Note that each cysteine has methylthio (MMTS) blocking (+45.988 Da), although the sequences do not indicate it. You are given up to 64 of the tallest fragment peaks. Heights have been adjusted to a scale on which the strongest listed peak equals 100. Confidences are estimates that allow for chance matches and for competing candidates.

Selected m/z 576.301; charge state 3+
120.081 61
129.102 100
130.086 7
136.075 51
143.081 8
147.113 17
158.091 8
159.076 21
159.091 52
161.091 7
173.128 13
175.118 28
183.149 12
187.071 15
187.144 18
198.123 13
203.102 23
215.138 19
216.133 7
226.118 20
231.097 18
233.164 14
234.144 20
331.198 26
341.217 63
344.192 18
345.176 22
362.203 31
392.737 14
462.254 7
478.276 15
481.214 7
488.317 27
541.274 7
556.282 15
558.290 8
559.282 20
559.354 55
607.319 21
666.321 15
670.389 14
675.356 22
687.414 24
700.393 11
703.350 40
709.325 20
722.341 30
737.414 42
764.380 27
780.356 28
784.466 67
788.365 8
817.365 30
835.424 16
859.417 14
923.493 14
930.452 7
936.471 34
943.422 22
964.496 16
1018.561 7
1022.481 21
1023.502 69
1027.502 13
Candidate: DAISNHAAYPQASLIR
Match probability: 99%
Modified residues: none
Share of listed intensity explained: 26%
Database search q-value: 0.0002
Source protein: DNA polymerase alpha subunit B (POL12, P38121)
Measured neutral mass: 1725.881 Da
Peak identities:
immonium Y	136.075
y1-NH3	158.091
a2	159.076
y1	175.118
b2	187.071
y7++	392.737
y4	488.317
y5	559.354
y6-NH3	670.389
y6	687.414
b7	709.325
b8	780.356
y7	784.466
b9	943.422
y9	1018.561

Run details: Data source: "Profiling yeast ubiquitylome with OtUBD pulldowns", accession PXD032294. The sample material stems from Saccharomyces cerevisiae. Sample conditions: material: whole cell lysate, affinity pulldown eluate; medium: YPD; time: mid-exponential phase. Digestion was done with trypsin. The peptides were measured on Q Exactive.